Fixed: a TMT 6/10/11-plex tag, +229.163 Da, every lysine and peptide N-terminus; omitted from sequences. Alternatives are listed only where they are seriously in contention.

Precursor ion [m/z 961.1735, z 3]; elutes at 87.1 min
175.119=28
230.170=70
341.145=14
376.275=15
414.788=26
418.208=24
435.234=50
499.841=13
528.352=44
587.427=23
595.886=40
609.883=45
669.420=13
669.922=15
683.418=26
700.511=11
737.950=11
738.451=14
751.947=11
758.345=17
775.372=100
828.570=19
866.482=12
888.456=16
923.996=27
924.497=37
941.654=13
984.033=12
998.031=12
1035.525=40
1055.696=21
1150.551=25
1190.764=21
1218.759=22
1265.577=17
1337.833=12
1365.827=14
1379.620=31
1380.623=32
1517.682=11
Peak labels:
175.119,y1
435.234,y3
775.372,y6
888.456,y7
1035.525,y8
1150.551,y9
1265.577,y10
1379.620,y11
587.427,b1
700.511,b2
828.570,b3
414.788,b3²⁺
941.654,b4
499.841,b5²⁺
1055.696,b6
528.352,b6²⁺
1218.759,b7
609.883,b7²⁺
1365.827,b8
683.418,b8²⁺
751.947,b9²⁺
866.482,b11²⁺
923.996,b12²⁺
418.208,y3-NH3
758.345,y6-NH3
1190.764,a7
1337.833,a8
341.145,int(PNE)
230.170,tag ion
924.497,b12²⁺ M+1
1380.623,y11 M+1
Leading candidate: KLQLGGYFHNDDFIPNEPYR
Confidence: 99%
Modified residues: only the fixed ones
Molecular formula: C128[13C]8H199N31[15N]2O36
Monoisotopic mass: 2880.4965 Da
Precursor mass error: +0.8 ppm
Bond coverage: 16 of 19
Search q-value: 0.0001
Precursor neutral mass: 2880.499 Da
Residues the ladder does not order: P15-E17, P18-Y19

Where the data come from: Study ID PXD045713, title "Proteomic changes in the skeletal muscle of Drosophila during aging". The specimen is from Drosophila melanogaster. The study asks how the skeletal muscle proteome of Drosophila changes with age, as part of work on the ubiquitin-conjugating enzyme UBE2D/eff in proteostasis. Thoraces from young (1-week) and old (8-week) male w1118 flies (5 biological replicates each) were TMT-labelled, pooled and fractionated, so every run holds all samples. Experimental condition: run type: fraction series; strain: w1118; material: thorax (skeletal muscle), male; mixed conditions: age 1 week and 8 weeks; fraction: 6. Digestion protease: trypsin. Spectra from Orbitrap Fusion, fragmentation method HCD.